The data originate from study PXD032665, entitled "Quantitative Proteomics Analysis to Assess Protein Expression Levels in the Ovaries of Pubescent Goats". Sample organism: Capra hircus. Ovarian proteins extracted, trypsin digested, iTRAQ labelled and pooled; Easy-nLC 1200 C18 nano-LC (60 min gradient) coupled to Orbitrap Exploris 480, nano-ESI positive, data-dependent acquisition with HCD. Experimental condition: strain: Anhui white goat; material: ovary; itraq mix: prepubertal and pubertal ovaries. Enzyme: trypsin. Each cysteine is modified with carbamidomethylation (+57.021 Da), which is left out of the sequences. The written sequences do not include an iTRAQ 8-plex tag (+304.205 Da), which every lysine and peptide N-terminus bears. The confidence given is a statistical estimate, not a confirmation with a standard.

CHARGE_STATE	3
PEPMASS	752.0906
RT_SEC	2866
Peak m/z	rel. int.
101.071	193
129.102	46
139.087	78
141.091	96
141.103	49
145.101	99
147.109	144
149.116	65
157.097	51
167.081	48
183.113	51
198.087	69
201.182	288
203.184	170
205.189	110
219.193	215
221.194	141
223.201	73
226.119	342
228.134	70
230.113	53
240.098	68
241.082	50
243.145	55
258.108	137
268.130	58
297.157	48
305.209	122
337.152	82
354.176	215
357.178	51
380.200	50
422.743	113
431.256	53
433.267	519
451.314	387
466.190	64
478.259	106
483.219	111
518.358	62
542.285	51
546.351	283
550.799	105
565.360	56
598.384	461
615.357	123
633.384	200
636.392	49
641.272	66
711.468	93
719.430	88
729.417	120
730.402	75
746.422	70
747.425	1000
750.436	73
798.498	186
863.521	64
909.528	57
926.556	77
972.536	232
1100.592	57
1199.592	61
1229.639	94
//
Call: QLSNPQQEVQSIFK (99%)
Molecular formula: C86[13C]14H164N26[15N]2O30
Precursor error: -3.5 ppm
Bonds covered: 12 of 13
Annotation:
101.071: immonium Q
226.119: internal PQ
228.134: internal VQ
230.113: internal QE-CO
240.098: internal QE-H2O
258.108: internal QE
305.209: cleaved tag
354.176: internal PQQ
433.267: b1
451.314: y1
483.219: internal PQQE
518.358: a2
546.351: b2
598.384: y2
633.384: b3
711.468: y3
719.430: a4
729.417: b4-H2O
730.402: b4-NH3
746.422: precursor-NH3³⁺
747.425: b4
798.498: y4
909.528: y5-NH3
926.556: y5
972.536: b6
1100.592: b7
1229.639: b8